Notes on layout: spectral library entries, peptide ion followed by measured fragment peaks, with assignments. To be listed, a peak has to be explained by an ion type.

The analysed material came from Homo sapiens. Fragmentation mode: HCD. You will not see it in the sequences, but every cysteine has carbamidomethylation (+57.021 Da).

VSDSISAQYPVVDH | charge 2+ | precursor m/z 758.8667
110.072 = 99 Imm-H
136.076 = 122 Imm-Y
156.076 = 146 y1
187.108 = 184 b2
203.066 = 177 SD internal
271.103 = 366 y2
302.134 = 129 b3
370.173 = 337 y3
371.156 = 356 b4-H2O
389.165 = 210 b4
411.222 = 385 PVVD internal
450.200 = 123 SAQY internal
566.294 = 1000 y5
729.356 = 406 y6
857.424 = 117 y7
928.454 = 174 y8
1015.482 = 860 y9
Probability correct: 0.99

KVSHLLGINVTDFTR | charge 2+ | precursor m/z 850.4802
110.072 = 156 Imm-H
120.081 = 175 Imm-F
175.119 = 235 y1
225.098 = 419 SH internal
251.150 = 128 HL internal
338.182 = 396 SHL internal
423.234 = 456 y3
451.269 = 119 SHLL internal
452.262 = 308 b4
537.352 = 215 a5
565.347 = 463 b5
639.312 = 93 y5
650.438 = 113 a6
678.431 = 433 b6
693.382 = 227 y12^2+
735.450 = 91 b7
736.897 = 331 y13^2+
786.430 = 97 y14^2+
841.471 = 91 prec-H2O^2+
841.975 = 277 prec-NH3^2+
848.544 = 108 b8
852.425 = 349 y7
965.502 = 159 y8
1022.527 = 1000 y9
1135.614 = 982 y10
1248.700 = 419 y11
1277.721 = 117 b12
1385.750 = 89 y12
1472.768 = 104 y13
Probability correct: 0.99

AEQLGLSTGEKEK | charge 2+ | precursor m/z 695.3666
129.103 = 157 y1-H2O
147.113 = 82 y1
201.088 = 197 b2
329.146 = 595 b3
404.252 = 141 y3
416.217 = 78 TGEK internal
442.235 = 166 b4
446.252 = 80 y8^2+
586.323 = 240 y11-H2O^2+
586.816 = 358 y11-NH3^2+
595.326 = 327 y11^2+
612.341 = 68 b6
686.365 = 89 prec-H2O^2+
686.862 = 181 prec-NH3^2+
691.364 = 75 y6
778.399 = 332 y7
891.483 = 247 y8
948.505 = 1000 y9
1061.600 = 399 y10
Probability correct: 0.99

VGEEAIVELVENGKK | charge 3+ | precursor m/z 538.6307
102.056 = 411 Imm-E
129.103 = 676 a2
147.113 = 214 y1
157.097 = 575 b2
316.115 = 416 GEE internal
343.162 = 487 VEN internal
387.151 = 617 GEEA internal
446.272 = 259 y4
486.220 = 245 b5
508.295 = 227 y9^2+
575.315 = 507 y5
599.304 = 289 b6
664.875 = 230 y12^2+
674.384 = 642 y6
757.906 = 865 y14^2+
787.469 = 575 y7
916.511 = 908 y8
1015.580 = 1000 y9
1128.661 = 246 y10
Probability correct: 0.99